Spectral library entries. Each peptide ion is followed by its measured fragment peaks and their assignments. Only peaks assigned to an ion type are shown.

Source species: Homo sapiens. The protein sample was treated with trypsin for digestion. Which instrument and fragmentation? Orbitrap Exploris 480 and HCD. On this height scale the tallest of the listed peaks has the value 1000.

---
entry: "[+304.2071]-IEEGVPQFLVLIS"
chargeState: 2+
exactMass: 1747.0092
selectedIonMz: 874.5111
ions:
  - [120.081, 128, "imm(F)"]
  - [185.164, 19, "internal LV-CO"]
  - [198.123, 32, "internal PQ-CO"]
  - [199.180, 24, "internal LI-CO"]
  - [213.159, 23, "internal LV"]
  - [226.118, 298, "internal PQ"]
  - [227.175, 12, "internal LI"]
  - [233.165, 12, "internal FL-CO"]
  - [261.159, 20, "internal FL"]
  - [305.214, 15, "cleaved tag"]
  - [360.227, 12, "internal FLV"]
  - [373.186, 213, "internal PQF"]
  - [418.298, 28, "b1+"]
  - [486.270, 69, "internal PQFL"]
  - [547.340, 20, "b2+"]
  - [585.338, 26, "internal PQFLV"]
  - [676.382, 23, "b3+"]
  - [733.404, 136, "b4+"]
  - [804.477, 85, "a5+"]
  - [814.462, 36, "b5-H2O+"]
  - [832.472, 1000, "b5+"]
  - [1057.583, 122, "b7+"]
  - [1204.651, 41, "b8+"]
  - [1317.736, 12, "b9+"]
Certainty: 0.99

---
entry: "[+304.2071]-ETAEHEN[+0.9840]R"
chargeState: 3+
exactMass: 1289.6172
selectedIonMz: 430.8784
ions:
  - [110.071, 1000, "imm(H)"]
  - [112.087, 99, "imm(R-NH3)"]
  - [158.092, 120, "y1-NH3+"]
  - [175.119, 563, "y1+"]
  - [249.098, 85, "internal EH-H2O"]
  - [267.108, 94, "internal EH"]
  - [272.135, 64, "y2-H2O+"]
  - [273.119, 67, "y2-NH3+"]
  - [278.627, 413, "y4++"]
  - [290.145, 314, "y2+"]
  - [305.214, 136, "cleaved tag"]
  - [334.144, 59, "y5-H2O++"]
  - [401.177, 48, "y3-H2O+"]
  - [406.260, 57, "a1+"]
  - [419.187, 333, "y3+"]
  - [434.256, 297, "b1+"]
  - [517.293, 119, "b2-H2O+"]
  - [535.304, 333, "b2+"]
  - [556.246, 319, "y4+"]
  - [578.346, 78, "a3+"]
  - [606.340, 225, "b3+"]
  - [667.280, 81, "y5-H2O+"]
  - [685.289, 176, "y5+"]
  - [707.387, 52, "a4+"]
  - [735.382, 275, "b4+"]
  - [756.326, 93, "y6+"]
  - [857.373, 129, "y7+"]
Certainty: 0.99

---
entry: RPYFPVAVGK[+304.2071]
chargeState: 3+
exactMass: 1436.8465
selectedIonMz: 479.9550
ions:
  - [120.080, 185, "imm(F)"]
  - [136.075, 21, "imm(Y)"]
  - [143.118, 141, "internal VA-CO"]
  - [157.097, 21, "internal VG"]
  - [169.133, 48, "internal PV-CO"]
  - [171.112, 32, "internal VA"]
  - [197.128, 18, "internal PV"]
  - [226.163, 28, "y1++"]
  - [237.134, 14, "b2-NH3+"]
  - [254.161, 16, "b2+"]
  - [261.123, 12, "internal PY"]
  - [268.165, 11, "internal PVA"]
  - [282.650, 11, "b4++"]
  - [305.214, 69, "cleaved tag"]
  - [331.176, 80, "b5++"]
  - [417.223, 125, "b3+"]
  - [451.319, 214, "y1+"]
  - [508.340, 1000, "y2+"]
  - [536.297, 149, "a4+"]
  - [564.291, 776, "b4+"]
  - [607.409, 147, "y3+"]
  - [661.343, 19, "b5+"]
  - [678.445, 142, "y4+"]
  - [732.418, 279, "a6+"]
  - [742.402, 16, "b6-H2O+"]
  - [743.390, 11, "b6-NH3+"]
  - [760.412, 338, "b6+"]
  - [803.454, 435, "a7+"]
  - [813.440, 14, "b7-H2O+"]
  - [814.430, 13, "b7-NH3+"]
  - [831.449, 413, "b7+"]
Certainty: 0.99

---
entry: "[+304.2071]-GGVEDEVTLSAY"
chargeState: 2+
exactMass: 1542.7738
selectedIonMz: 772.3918
ions:
  - [136.075, 218, "imm(Y)"]
  - [159.076, 80, "internal SA"]
  - [182.081, 143, "y1+"]
  - [183.112, 127, "internal VT-H2O"]
  - [187.144, 133, "internal TL-CO"]
  - [201.123, 137, "internal VT"]
  - [215.139, 82, "internal TL"]
  - [227.066, 69, "internal ED-H2O"]
  - [245.076, 224, "internal ED"]
  - [253.118, 47, "y2+"]
  - [305.213, 321, "cleaved tag"]
  - [362.235, 48, "b1+"]
  - [419.256, 39, "b2+"]
  - [490.328, 36, "a3+"]
  - [518.325, 317, "b3+"]
  - [647.367, 361, "b4+"]
  - [762.393, 559, "b5+"]
  - [863.443, 63, "a6+"]
  - [891.436, 1000, "b6+"]
  - [962.508, 53, "a7+"]
  - [990.505, 263, "b7+"]
  - [1073.541, 233, "b8-H2O+"]
  - [1091.553, 90, "b8+"]
Certainty: 0.99